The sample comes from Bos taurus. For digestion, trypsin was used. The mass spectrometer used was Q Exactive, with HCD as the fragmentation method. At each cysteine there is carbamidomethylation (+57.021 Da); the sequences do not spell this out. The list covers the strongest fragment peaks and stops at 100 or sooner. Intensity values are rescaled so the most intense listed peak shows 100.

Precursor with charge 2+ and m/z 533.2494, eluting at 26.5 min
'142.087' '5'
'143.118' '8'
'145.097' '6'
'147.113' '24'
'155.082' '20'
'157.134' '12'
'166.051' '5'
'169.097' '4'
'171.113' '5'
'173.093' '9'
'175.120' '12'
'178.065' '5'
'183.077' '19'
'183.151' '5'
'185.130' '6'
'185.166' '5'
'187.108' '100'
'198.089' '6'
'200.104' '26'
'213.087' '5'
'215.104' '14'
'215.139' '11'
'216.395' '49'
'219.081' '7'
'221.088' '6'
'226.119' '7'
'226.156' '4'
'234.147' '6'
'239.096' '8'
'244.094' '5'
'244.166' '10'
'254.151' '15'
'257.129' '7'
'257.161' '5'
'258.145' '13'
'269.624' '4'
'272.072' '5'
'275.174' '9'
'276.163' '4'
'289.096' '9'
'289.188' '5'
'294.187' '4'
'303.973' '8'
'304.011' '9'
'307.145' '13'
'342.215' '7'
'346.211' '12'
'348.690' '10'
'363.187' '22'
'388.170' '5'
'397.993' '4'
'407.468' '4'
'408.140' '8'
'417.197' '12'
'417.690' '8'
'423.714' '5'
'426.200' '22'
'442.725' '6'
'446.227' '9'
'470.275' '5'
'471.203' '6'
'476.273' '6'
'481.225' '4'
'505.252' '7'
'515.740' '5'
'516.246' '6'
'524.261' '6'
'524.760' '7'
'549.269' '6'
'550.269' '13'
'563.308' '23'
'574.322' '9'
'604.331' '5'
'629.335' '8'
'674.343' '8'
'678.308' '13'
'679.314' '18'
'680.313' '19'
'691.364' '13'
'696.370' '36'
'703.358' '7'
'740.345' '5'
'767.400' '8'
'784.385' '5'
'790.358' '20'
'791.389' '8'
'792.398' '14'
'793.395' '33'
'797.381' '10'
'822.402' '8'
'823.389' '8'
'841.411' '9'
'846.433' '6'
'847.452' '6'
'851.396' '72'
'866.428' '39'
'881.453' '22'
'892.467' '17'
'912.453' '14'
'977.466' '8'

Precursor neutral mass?
The expression (m/z − 1.00728) × 2 evaluates to 1064.484 Da.

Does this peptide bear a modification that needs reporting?
None to report.

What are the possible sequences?
DVCQSLSEK [almost certain, 99%]

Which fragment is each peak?
147.113,y1+
363.187,y3+
476.273,y4+
563.308,y5+
691.364,y6+
851.396,y7+
426.200,y7++
215.104,b2+
258.145,y2-H2O+
674.343,y6-NH3+
417.197,y7-H2O++
417.690,y7-NH3++
187.108,a2+

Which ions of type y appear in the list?
y1, y3, y4, y5, y6 and y7.